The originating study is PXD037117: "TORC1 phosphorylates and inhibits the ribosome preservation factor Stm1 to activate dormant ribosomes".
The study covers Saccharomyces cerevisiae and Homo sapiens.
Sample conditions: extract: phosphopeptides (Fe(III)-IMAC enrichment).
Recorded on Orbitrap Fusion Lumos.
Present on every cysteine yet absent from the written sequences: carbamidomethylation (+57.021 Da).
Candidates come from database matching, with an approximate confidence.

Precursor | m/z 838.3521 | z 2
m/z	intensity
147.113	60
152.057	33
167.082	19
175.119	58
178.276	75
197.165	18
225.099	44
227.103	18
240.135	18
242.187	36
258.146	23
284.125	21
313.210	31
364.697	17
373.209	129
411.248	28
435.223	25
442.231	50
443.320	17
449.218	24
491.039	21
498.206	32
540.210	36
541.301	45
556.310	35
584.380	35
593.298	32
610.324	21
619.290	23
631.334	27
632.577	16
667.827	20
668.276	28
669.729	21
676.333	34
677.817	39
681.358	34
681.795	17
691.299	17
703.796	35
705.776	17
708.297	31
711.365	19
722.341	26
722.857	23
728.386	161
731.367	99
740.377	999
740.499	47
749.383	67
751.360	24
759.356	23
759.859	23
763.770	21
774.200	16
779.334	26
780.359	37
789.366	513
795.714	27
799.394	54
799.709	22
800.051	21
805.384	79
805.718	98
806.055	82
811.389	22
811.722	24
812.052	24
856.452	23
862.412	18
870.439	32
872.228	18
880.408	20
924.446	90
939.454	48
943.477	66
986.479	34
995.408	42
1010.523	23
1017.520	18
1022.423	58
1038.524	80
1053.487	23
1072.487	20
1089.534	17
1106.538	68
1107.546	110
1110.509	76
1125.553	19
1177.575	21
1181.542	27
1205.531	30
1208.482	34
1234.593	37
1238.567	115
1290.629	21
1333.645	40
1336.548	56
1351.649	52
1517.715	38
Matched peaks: y1 at 147.11; y3 at 373.21; y4 at 540.21; b2 at 242.19; b6 at 556.31; b9 at 799.39; b10 at 870.44; y2-H2O at 258.15; y4-H3PO4 at 442.23; y5-H3PO4 at 541.30; y6-H3PO4 at 708.30; y7-H3PO4 at 779.33; y10-H3PO4 at 1022.42; y12-H3PO4 at 1208.48; y14-H3PO4 at 1336.55; b11-H3PO4 at 939.45; b12-H3PO4 at 1038.52; b13-H3PO4 at 1205.53; parent-H3PO4 2+ at 789.37
Leading candidate: KLGAGEGGEAS[Phospho]VS[Phospho]PEK
Confidence in the match: high, 99%
Lower-ranked matches: none in contention
Modified residues: phosphorylation on S11 and phosphorylation on S13; Formula: C63H108N18O31P2; Matched intensity: 26%; Bonds covered: 7 of 15